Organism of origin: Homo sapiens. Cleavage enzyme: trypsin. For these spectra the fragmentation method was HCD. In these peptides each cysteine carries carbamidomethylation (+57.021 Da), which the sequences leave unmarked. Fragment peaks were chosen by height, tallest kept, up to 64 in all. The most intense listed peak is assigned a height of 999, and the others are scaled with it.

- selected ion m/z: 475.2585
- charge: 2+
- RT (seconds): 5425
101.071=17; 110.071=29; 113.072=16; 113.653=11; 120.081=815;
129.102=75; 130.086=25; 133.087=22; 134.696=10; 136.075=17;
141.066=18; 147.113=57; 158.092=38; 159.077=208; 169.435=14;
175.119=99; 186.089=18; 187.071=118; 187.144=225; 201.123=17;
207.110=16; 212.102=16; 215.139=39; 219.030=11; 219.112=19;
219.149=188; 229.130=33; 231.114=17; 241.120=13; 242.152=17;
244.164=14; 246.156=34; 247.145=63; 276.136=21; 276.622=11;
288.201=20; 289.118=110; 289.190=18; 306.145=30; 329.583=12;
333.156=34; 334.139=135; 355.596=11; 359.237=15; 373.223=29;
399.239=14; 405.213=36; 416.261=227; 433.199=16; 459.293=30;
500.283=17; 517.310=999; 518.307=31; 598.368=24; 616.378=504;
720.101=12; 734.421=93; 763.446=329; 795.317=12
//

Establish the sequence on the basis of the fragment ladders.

The neutral mass calculated from the precursor m/z 475.2585 and charge 2+ is 948.502 Da.

From a start of water plus a proton (19.018), the y ions read from the C-terminal end:
y1 175.119: +156.101 = R
y2 246.156: +71.037 = A
y3 359.237: +113.081 = L/I
y4 416.261: +57.024 = G
y5 517.310: +101.049 = T
y6 616.378: +99.068 = V
y7 763.446: +147.068 = F
What is left from the last y ion to MH+: 186.06 = a mass that would fit W, or A + D, or E + G

The b series is read from the N-terminus and starts from a proton (1.007):
b 187.071: +186.064 = a mass that would fit W, or A + D, or E + G
b 334.139: +147.068 = F

Result: <gap 186.064>FVTGLAR, incomplete where a mass is shown. L stands for leucine or isoleucine, which have the same mass.

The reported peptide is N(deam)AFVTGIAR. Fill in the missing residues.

- N(deam)A: calculated 186.064, observed 186.064
The whole peptide comes to 948.503 Da, against 948.502 measured.

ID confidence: 99%
Ions assigned: 175.119 y1, 246.156 y2, 359.237 y3, 416.261 y4, 517.310 y5, 616.378 y6, 763.446 y7, 187.071 b2, 334.139 b3, 158.092 y1-NH3, 229.130 y2-NH3, 399.239 y4-NH3, 500.283 y5-NH3, 598.368 y6-H2O, 373.223 y7-H2O 2+, 159.077 a2, 306.145 a3, 201.123 internal VT, 219.112 internal AF, 219.149 internal FV-CO, 242.152 internal GIA, 247.145 internal FV, 405.213 internal FVTG, 120.081 imm(F)